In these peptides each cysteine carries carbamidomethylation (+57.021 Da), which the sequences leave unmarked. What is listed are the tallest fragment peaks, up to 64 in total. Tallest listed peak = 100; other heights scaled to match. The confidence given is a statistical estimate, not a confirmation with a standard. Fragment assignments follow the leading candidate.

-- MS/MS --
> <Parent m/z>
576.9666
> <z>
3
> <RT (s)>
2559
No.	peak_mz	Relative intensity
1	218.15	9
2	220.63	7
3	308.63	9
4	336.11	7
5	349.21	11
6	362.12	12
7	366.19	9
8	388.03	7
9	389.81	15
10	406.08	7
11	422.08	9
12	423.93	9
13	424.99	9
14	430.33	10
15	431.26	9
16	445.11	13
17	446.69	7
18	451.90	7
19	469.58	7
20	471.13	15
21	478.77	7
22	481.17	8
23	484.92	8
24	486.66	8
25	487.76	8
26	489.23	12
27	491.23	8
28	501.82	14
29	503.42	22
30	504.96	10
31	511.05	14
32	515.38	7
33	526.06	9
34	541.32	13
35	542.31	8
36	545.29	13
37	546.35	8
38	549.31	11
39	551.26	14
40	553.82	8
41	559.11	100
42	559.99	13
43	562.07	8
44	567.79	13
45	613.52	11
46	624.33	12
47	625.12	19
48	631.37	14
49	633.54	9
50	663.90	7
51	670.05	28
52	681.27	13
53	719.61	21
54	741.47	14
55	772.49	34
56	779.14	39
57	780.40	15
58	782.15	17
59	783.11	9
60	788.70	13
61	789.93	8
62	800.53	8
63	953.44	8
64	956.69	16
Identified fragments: b5+ = 481.17 | y4+ = 503.42 | y10++ = 567.79 | y11++ = 625.12 | y7+ = 772.49 | y14++ = 779.14
Putative peptide: GNPLVNAMCVGLIDQK
Match confidence: fairly confident, 90%
Alternative assignments: none found
Modifications: only the fixed ones
Backbone bonds with an ion: 5 of 15
Protein: Phosphoribosylformylglycinamidine synthase subunit PurL (purL, A0A2T5IIH5)
Residues whose order the peaks leave open: G1-N2, P3-V5, A7-C9, V10-L12, I13-K16

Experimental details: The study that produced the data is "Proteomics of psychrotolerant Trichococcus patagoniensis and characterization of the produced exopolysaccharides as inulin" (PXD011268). The sample derives from Trichococcus patagoniensis. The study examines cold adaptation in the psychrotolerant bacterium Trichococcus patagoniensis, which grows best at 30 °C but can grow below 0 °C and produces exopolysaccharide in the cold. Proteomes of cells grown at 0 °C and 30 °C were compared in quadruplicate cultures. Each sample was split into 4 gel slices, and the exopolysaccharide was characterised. Conditions of this sample: strain: DSM 18806T; material: cells; treatment: growth at 0 °C; extract: French press lysate, in-gel tryptic digest; fraction: gel slice a. The peptides result from digestion with trypsin. Mass spectrometer: LTQ Orbitrap. Fragmentation method: CID. The fragment scans are low resolution (about ±0.5 m/z).